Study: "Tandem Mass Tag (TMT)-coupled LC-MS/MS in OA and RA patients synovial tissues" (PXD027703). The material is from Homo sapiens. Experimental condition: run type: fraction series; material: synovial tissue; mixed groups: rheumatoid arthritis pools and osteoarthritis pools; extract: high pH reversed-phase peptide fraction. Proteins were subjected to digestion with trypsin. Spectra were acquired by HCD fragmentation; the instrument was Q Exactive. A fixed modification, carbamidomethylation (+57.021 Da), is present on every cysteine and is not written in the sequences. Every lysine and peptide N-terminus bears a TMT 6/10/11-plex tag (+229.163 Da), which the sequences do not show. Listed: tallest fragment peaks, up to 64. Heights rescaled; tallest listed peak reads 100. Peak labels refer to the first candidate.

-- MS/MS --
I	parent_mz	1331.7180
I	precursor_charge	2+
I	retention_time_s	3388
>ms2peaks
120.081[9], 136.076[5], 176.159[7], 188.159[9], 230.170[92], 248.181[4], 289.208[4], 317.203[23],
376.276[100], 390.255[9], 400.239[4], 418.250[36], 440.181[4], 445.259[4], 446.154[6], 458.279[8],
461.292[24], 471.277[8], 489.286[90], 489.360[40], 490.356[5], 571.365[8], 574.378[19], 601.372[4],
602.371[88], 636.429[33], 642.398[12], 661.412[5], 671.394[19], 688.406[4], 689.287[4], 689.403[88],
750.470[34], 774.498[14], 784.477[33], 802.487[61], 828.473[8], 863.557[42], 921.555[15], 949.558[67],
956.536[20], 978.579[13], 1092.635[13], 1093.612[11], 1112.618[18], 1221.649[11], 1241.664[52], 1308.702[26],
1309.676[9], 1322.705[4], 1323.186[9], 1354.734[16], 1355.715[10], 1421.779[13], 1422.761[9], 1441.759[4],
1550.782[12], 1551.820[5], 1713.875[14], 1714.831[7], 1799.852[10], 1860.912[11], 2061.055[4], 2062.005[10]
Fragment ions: y(1) 376.276, cleaved tag 230.170, b(3) 489.286, b(4) 602.371, b(5) 689.403, b(7) 949.558, b(6) 802.487, b(9) 1241.664, y(5) 863.557, y(2) 489.360, b(2) 418.250, y(4) 750.470, b(6)-H2O 784.477, y(3) 636.429, y(9) 1308.702, a(3) 461.292, b(1) 317.203, b(5)-H2O 671.394, a(4) 574.378, b(8) 1112.618, b(10) 1354.734, a(7) 921.555, y(12) 1713.875, y(6) 978.579, y(10) 1421.779, y(7) 1092.635, a(2) 390.255, imm F 120.081, b(3)-H2O 471.277, int. SEND 446.154, a(5) 661.412, imm Y 136.076, y(15) 2061.055, a(1) 289.208, prec-H2O++ 1322.705, int. FYE 440.181, b(2)-H2O 400.239
Peptide call: STAISLFYELSENDLNFIK - 0.99
Mods: only the fixed ones
Calculated mass: 2661.4307 Da
Mass error: -3.5 ppm
Explained intensity: 83%
Backbone bonds with an ion: 17 of 18
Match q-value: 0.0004
Source protein: Elongation factor 2 (EEF2, P13639)
Position in protein: 72-90
Precursor neutral mass: 2661.421 Da